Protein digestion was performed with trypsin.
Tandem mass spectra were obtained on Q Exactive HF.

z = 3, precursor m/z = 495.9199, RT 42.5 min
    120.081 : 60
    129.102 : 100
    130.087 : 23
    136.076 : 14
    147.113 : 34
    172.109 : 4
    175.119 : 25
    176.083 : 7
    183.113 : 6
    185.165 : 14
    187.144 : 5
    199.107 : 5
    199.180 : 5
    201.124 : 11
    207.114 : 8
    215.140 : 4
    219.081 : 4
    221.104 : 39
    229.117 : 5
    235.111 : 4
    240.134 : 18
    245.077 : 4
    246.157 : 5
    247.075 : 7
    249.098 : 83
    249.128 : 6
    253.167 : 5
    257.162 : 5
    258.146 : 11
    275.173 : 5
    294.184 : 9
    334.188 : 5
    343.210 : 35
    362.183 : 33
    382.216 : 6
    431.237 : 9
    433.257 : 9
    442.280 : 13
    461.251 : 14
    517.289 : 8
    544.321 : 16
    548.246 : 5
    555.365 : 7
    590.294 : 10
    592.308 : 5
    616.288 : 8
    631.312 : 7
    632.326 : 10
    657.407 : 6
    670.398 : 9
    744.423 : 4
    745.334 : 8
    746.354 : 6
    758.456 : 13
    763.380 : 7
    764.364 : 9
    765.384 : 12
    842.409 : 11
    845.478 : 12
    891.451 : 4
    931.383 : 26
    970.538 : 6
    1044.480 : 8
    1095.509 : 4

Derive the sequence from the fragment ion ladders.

Precursor: m/z 495.9199; charge: 3+; neutral mass: 1484.738 Da.

From the C-terminus, the y series, with water plus one proton (19.018) as its origin:
y1 175.119: +156.101 = R
y2 246.157: +71.038 = A
y3 343.210: +97.053 = P
y4 442.280: +99.070 = V
y5 555.365: +113.085 = L/I
y6 670.398: +115.033 = D
Last y ion to whole peptide (MH+): 815.35 = unidentified residues

b ladder (N-terminus first), start = proton (1.007):
b? 616.288: +615.281 = unidentified residues
b? 745.334: +129.046 = E
b? 931.383: +186.049 = possibly A + D, or E + G (order not shown)
b? 1044.480: +113.097 = L/I

b 745.334 plus y 670.398 differs from the neutral mass plus two protons by 71.02 = A

Result: (615.281 Da)EADLVPAR, incomplete where a mass is shown. Mass does not tell L from I, so L stands for either.

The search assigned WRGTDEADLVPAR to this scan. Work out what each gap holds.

WRGTD accounts for the 615.281 gap (calc. 615.277).
Total: 1484.737 Da calculated, 1484.738 Da from the precursor.

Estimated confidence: very strong
Fragment annotation:
ion	m/z
y1	175.119
y2	246.157
y3	343.210
y3^2+	172.109
y4	442.280
y5	555.365
y6	670.398
b5	616.288
b6	745.334
b8	931.383
b9	1044.480